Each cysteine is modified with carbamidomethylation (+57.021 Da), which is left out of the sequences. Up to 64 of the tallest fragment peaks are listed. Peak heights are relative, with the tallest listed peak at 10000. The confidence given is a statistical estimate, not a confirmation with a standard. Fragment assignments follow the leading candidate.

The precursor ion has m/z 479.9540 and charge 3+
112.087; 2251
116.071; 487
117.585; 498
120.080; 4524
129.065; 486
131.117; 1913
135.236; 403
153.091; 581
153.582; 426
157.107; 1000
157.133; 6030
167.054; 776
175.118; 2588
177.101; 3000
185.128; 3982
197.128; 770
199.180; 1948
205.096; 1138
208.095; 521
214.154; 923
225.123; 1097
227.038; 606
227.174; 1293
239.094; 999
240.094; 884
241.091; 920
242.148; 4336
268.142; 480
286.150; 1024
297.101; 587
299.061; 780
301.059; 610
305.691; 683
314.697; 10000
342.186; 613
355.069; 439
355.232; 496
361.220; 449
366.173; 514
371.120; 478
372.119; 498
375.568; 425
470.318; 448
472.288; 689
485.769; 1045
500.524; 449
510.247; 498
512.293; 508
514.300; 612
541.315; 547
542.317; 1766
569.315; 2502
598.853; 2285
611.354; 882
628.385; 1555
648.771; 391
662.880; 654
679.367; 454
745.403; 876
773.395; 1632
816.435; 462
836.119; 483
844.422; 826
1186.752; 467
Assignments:
* 112.087 = immonium R-NH3
* 157.107 = y1-H2O
* 175.118 = y1
* 214.154 = a2
* 225.123 = b2-NH3
* 242.148 = b2
* 305.691 = y5-H2O(2+)
* 314.697 = y5(2+)
* 355.232 = b3
* 485.769 = y8(2+)
* 514.300 = y4-NH3
* 542.317 = y9(2+)
* 598.853 = y10(2+)
* 611.354 = y5-NH3
* 628.385 = y5
* 662.880 = y11(2+)
Assignment: IQILLNDPSLRR (confidence 0.99)
Mods: none
Molecular formula: C63H112N20O18
Calculated monoisotopic mass: 1436.8463 Da
Precursor error: -4.3 ppm
Intensity explained: 39%
Bond coverage: 6 of 11
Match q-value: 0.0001
Protein match: Putative Phosphatidylinositol alpha-mannosyltransferase (NITMOv2_3525, A0A0K2GH39)

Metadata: Species of origin: Nitrospira moscoviensis. Sample conditions: run type: fraction series; strain: M-1; genome: NZ_CP011801.1; material: cells; medium: NOB mineral salts medium with nitrite; setting: membrane bioreactor, steady state; extract: soluble protein fraction, high pH reversed-phase fractionated; fraction: high pH fraction 7. The sample was digested using trypsin. For these measurements the instrument was Q Exactive.